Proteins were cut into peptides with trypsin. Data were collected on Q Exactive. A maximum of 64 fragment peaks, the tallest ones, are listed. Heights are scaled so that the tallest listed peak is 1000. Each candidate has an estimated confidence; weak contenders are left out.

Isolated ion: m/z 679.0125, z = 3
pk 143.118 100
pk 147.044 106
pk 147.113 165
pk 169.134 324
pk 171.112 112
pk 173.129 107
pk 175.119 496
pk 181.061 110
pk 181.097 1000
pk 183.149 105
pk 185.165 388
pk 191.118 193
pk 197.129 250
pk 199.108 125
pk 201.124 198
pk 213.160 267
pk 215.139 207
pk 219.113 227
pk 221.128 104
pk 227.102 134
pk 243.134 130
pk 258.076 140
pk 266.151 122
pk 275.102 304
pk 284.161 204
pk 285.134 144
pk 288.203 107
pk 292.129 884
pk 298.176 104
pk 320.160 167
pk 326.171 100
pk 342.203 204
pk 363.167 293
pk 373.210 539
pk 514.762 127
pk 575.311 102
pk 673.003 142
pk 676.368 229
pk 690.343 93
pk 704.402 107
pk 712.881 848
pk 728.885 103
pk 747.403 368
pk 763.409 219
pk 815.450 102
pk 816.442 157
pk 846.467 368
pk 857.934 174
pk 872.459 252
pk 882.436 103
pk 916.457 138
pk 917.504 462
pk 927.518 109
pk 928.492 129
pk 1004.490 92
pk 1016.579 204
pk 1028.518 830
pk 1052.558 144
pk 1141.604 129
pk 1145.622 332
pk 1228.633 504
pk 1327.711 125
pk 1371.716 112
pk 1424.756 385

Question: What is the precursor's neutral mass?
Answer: (m/z − 1.00728) × 3 = 2034.016 Da.

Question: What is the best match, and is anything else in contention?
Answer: YQAFTPVSLPDRTWPEK
Confidence: very high, 99%
Alternatives: none

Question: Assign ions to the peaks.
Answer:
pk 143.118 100 unknown
pk 147.044 106 unknown
pk 147.113 165 y1
pk 169.134 324 unknown
pk 171.112 112 unknown
pk 173.129 107 unknown
pk 175.119 496 unknown
pk 181.061 110 unknown
pk 181.097 1000 unknown
pk 183.149 105 unknown
pk 185.165 388 unknown
pk 191.118 193 unknown
pk 197.129 250 unknown
pk 199.108 125 unknown
pk 201.124 198 unknown
pk 213.160 267 unknown
pk 215.139 207 unknown
pk 219.113 227 unknown
pk 221.128 104 unknown
pk 227.102 134 unknown
pk 243.134 130 unknown
pk 258.076 140 unknown
pk 266.151 122 int. PVS-H2O
pk 275.102 304 b2-NH3
pk 284.161 204 int. PVS
pk 285.134 144 unknown
pk 288.203 107 unknown
pk 292.129 884 b2
pk 298.176 104 int. TPV
pk 320.160 167 int. AFT
pk 326.171 100 int. LPD
pk 342.203 204 unknown
pk 363.167 293 b3
pk 373.210 539 y3
pk 514.762 127 y8^2
pk 575.311 102 unknown
pk 673.003 142 unknown
pk 676.368 229 unknown
pk 690.343 93 unknown
pk 704.402 107 unknown
pk 712.881 848 y12^2
pk 728.885 103 unknown
pk 747.403 368 unknown
pk 763.409 219 y13^2
pk 815.450 102 unknown
pk 816.442 157 y6
pk 846.467 368 unknown
pk 857.934 174 unknown
pk 872.459 252 y15^2
pk 882.436 103 unknown
pk 916.457 138 unknown
pk 917.504 462 unknown
pk 927.518 109 unknown
pk 928.492 129 unknown
pk 1004.490 92 unknown
pk 1016.579 204 unknown
pk 1028.518 830 y8
pk 1052.558 144 unknown
pk 1141.604 129 y9
pk 1145.622 332 unknown
pk 1228.633 504 y10
pk 1327.711 125 y11
pk 1371.716 112 unknown
pk 1424.756 385 y12

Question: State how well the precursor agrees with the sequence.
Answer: The theoretical m/z is 679.0143, which gives an error of -2.7 ppm.

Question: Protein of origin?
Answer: 2-isopropylmalate synthase (leuA, Q0RDJ1), residues 24 to 40.

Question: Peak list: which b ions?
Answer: b2 and b3.